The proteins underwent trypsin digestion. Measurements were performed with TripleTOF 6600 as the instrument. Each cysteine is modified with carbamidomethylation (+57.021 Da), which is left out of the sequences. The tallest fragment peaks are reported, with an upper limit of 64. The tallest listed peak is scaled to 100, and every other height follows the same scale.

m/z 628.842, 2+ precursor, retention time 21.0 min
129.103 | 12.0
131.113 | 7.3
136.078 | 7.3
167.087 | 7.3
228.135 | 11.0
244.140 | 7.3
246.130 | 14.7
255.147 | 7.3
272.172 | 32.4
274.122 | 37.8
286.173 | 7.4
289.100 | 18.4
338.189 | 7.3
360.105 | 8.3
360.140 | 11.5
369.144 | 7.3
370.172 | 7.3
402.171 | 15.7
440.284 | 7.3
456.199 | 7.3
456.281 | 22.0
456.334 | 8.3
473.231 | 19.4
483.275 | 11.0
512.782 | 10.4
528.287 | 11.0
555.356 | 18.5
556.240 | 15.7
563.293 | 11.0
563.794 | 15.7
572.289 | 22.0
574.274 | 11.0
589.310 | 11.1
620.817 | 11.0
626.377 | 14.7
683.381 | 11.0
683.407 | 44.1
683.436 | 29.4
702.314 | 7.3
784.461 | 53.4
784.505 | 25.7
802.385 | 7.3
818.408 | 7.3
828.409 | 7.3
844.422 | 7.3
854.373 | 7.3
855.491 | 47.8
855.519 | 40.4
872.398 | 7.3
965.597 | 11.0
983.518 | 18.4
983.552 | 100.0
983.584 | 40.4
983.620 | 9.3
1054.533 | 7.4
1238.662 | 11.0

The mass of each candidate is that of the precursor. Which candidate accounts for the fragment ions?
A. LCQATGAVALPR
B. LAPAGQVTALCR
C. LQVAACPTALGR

A

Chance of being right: 0.99
Fragment annotation:
246.130: a2
255.147: y2-NH3
272.172: y2
274.122: b2
402.171: b3
456.199: b4-NH3
456.281: y4
483.275: y10-H2O²⁺
555.356: y5
556.240: b5-H2O
563.293: y11-H2O²⁺
563.794: y11-NH3²⁺
572.289: y11²⁺
574.274: b5
683.407: y7
702.314: b7
784.461: y8
855.491: y9
983.552: y10